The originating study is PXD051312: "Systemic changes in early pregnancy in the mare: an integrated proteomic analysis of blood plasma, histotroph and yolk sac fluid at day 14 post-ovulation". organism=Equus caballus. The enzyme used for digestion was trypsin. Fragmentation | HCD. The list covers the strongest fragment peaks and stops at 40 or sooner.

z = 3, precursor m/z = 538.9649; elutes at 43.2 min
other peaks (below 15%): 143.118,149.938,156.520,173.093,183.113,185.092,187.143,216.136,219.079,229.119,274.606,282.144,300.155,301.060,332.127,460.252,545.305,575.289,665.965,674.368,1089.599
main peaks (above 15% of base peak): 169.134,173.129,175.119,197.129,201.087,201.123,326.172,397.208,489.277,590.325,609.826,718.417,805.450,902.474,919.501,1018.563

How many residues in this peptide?
The peptide is 15 residues long.

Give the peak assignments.
175.119 [y1+ +R], 489.277 [y4+ +SNI], 590.325 [y5+ +T], 718.417 [y6+ +K], 805.450 [y7+ +S], 919.501 [y8+ +N], 460.252 [y8++], 1018.563 [y9+ +V], 1089.599 [y10+ +A], 545.305 [y10++], 609.826 [y11++ +E], 201.123 [b2+ +TV], 902.474 [y8-NH3+], 183.113 [b2-H2O+], 173.129 [a2+], 169.134 [VP-CO internal], 173.093 [EA-CO internal], 197.129 [VP internal], 201.087 [EA internal], 216.136 [SK internal], 229.119 [VE internal], 282.144 [VEA-H2O internal], 300.155 [VEA internal], 326.172 [PVE internal], 397.208 [PVEA internal]

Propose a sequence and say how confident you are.
TVPVEAVNSKTSNIR
Estimated confidence: very strong